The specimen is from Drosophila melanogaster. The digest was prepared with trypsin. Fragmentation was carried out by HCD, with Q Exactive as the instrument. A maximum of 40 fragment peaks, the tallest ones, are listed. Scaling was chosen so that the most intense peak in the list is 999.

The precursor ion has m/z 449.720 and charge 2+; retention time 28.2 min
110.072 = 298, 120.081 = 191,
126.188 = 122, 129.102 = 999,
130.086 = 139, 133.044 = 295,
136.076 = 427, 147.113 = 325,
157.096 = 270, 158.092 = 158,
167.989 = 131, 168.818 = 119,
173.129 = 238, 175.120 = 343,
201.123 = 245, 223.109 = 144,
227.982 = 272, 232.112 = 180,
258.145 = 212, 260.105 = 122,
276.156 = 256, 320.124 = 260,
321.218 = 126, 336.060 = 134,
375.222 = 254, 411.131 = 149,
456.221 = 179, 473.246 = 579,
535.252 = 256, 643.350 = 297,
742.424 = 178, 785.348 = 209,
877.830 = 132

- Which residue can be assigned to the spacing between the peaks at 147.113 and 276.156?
  A residue mass of 129.043, that of glutamate (E), matches the observed gap of 129.043.

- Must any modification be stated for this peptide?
  Yes, the following: carbamidomethylation on C4.

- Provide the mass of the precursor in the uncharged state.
  That works out to 897.425 Da: (m/z − 1.00728) × 2.

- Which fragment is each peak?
  y1-H2O (129.10) | y1-NH3 (130.09) | Imm-C(cam) (133.04) | Imm-Y (136.08) | y1 (147.11) | a2 (173.13) | b2 (201.12) | y2-H2O (258.15) | y2 (276.16) | y3 (375.22) | int. SYC(+57.02) (411.13) | y4 (535.25) | y6 (785.35)

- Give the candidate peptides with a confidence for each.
    LSYC(+57.02)VEK (prob. 99%)